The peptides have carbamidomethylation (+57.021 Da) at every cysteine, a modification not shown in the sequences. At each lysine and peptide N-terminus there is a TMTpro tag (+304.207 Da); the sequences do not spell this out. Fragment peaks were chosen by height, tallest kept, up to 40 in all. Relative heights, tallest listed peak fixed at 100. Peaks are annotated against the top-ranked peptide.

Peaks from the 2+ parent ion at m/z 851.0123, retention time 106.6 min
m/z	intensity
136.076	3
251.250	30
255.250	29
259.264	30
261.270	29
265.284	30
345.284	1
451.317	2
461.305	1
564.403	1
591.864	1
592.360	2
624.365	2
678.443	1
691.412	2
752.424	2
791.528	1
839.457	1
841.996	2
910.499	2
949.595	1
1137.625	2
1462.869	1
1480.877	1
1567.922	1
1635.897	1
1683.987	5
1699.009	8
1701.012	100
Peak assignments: parent (1701.01), imm Y (136.08), b3 (624.37), b4 (752.42), b6 (910.50), parent-H2O++ (842.00), b8 (1137.63), y1 (451.32), y2 (564.40), y3 (678.44), b5 (839.46), y4 (791.53), b2 (461.31), y6 (949.60)
Match: GVYQSALNLK
Assignment confidence: very likely
Other candidates: none
Modifications: only the fixed ones
Molecular formula: C65[13C]14H131N15[15N]4O21
Theoretical neutral mass: 1700.0118 Da
Error: -1.0 ppm

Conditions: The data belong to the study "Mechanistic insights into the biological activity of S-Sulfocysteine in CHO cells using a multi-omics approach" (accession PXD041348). The sample is from Cricetulus griseus. Sample details: run type: fraction series; strain: CHO-K1 GS; material: cells; extract: tryptic peptides, high pH reversed-phase fraction; fraction: fraction 4. Cleaved with trypsin. Data were collected on timsTOF Pro.